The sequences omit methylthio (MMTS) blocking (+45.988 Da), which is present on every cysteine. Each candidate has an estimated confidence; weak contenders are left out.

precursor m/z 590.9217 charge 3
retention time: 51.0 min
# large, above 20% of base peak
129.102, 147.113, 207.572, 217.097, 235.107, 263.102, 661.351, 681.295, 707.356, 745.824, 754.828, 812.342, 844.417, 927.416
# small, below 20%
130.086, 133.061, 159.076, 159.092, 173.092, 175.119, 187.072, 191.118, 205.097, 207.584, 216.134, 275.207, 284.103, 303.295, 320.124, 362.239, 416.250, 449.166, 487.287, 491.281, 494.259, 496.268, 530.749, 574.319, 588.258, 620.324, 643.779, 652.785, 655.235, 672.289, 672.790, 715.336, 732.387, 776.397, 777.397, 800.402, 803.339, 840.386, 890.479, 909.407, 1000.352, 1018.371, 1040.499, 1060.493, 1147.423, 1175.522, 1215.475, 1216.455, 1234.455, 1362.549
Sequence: FDFGEDSEHSEESKK
ID confidence: almost certain, 99%
Mods: none
Formula: C75H107N19O31
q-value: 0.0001
Observed mass: 1769.743 Da
Peak assignments: 129.102 is y1-H2O, 130.086 is y1-NH3, 147.113 is y1, 159.076 is int. GE-CO, 187.072 is int. GE, 205.097 is int. FG, 216.134 is int. SK, 235.107 is a2, 263.102 is b2, 275.207 is y2, 320.124 is int. DFG, 362.239 is y3, 449.166 is int. DFGE, 491.281 is y4, 530.749 is y9^2, 588.258 is y10^2, 620.324 is y5, 643.779 is y11-H2O^2, 652.785 is y11^2, 672.289 is y12-H2O^2, 672.790 is y12-H2O^2 13C, 681.295 is y12^2, 707.356 is y6, 745.824 is y13-H2O^2, 754.828 is y13^2, 803.339 is y14-H2O^2, 812.342 is y14^2, 844.417 is y7, 1060.493 is y9, 1175.522 is y10

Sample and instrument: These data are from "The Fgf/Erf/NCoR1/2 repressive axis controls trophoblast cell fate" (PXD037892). Organism(s): Mus musculus. The enzyme used for digestion was trypsin. Fragmentation mode: HCD.